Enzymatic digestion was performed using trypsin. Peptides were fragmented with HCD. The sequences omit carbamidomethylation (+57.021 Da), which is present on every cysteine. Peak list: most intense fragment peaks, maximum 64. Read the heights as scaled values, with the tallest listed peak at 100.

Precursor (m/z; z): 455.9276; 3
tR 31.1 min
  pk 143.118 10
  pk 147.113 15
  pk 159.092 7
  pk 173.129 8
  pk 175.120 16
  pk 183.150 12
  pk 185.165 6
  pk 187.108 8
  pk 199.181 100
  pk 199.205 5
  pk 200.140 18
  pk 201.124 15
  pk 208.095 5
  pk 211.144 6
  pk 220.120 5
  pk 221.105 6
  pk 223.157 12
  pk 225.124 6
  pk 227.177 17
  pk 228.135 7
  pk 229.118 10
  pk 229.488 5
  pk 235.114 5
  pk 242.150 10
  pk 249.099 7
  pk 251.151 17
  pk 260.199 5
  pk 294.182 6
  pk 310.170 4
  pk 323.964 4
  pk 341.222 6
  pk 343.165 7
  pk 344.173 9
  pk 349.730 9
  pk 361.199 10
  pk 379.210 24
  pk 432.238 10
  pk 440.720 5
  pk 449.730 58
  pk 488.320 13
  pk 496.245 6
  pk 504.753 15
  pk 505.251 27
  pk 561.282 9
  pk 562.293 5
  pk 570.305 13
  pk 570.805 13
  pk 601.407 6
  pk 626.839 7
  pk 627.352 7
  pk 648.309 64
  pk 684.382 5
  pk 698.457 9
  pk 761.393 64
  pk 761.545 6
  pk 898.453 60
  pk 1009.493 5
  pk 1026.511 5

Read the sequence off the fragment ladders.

Neutral mass 1364.761 Da (precursor m/z 455.9276, 3+).

y-ion series, C-terminus onward, starting at 19.018 (water plus a proton):
y1 175.120: +156.102 = R
y2 361.199: +186.079 = W
y3 432.238: +71.039 = A
y4 561.282: +129.044 = E
y5 648.309: +87.027 = S
y6 761.393: +113.084 = L/I
y7 898.453: +137.060 = H
y8 1026.511: +128.058 = Q
What remains between the final y ion and the whole peptide (MH+)? 339.26 = an unassigned stretch

Putting the steps together: [gap 339.26]QHLSEAWR. This is not a full sequence. L stands for leucine or isoleucine, which have the same mass.

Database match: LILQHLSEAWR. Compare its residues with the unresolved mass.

339.26 Da is LIL, whose residues add up to 339.252.
The peptide's calculated mass is 1364.756 Da.

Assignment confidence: 99%
Marked peaks: 159.092 = Imm-W | 173.129 = internal LS-28 | 175.120 = y1 | 199.181 = a2 | 201.124 = internal LS | 223.157 = internal HL-28 | 227.177 = b2 | 242.150 = internal LQ | 251.151 = internal HL | 294.182 = b5-18^2 | 344.173 = y2-17 | 361.199 = y2 | 379.210 = internal LQH | 432.238 = y3 | 440.720 = y7-18^2 | 449.730 = y7^2 | 504.753 = y8-18^2 | 505.251 = y8-17^2 | 561.282 = y4 | 570.305 = y9^2 | 570.805 = y9^2 M+1 | 626.839 = y10^2 | 648.309 = y5 | 761.393 = y6 | 898.453 = y7 | 1009.493 = y8-17 | 1026.511 = y8